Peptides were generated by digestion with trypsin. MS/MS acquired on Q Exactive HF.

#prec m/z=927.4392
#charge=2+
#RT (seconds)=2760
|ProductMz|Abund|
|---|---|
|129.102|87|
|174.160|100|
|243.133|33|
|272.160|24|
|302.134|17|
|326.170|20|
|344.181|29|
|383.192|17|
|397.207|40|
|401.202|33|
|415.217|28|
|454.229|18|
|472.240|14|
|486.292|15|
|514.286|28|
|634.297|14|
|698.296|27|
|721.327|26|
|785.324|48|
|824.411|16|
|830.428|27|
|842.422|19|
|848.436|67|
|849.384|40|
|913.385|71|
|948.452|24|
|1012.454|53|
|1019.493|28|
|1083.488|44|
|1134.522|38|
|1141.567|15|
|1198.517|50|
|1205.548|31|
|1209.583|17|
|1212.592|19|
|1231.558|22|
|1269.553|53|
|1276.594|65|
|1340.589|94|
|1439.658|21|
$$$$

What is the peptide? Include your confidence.
IETAVAADAVQSSAM(+15.99)M(+15.99)AR
Probability: 99%

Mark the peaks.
[(243.13, "b2"), (272.16, "TAV internal"), (302.13, "ETA internal"), (326.17, "b3-H2O"), (344.18, "b3"), (397.21, "b4-H2O"), (401.20, "ETAV internal"), (415.22, "b4"), (486.29, "a5"), (514.29, "b5"), (634.30, "y6-CH4SO"), (698.30, "y6"), (721.33, "y7-CH4SO"), (785.32, "y7"), (824.41, "b9-H2O"), (842.42, "b9"), (849.38, "y8-CH4SO"), (913.39, "y8"), (948.45, "y9-CH4SO"), (1012.45, "y9"), (1019.49, "y10-CH4SO"), (1083.49, "y10"), (1134.52, "y11-CH4SO"), (1198.52, "y11"), (1205.55, "y12-CH4SO"), (1269.55, "y12"), (1276.59, "y13-CH4SO"), (1340.59, "y13"), (1439.66, "y14")]

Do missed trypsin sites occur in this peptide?
Zero.

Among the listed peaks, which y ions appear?
y6, y7, y8, y9, y10, y11, y12, y13 and y14.

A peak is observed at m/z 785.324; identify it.
That's y7 at m/z 785.324, in other words the last 7 residues (SSAMMAR), charge 1+.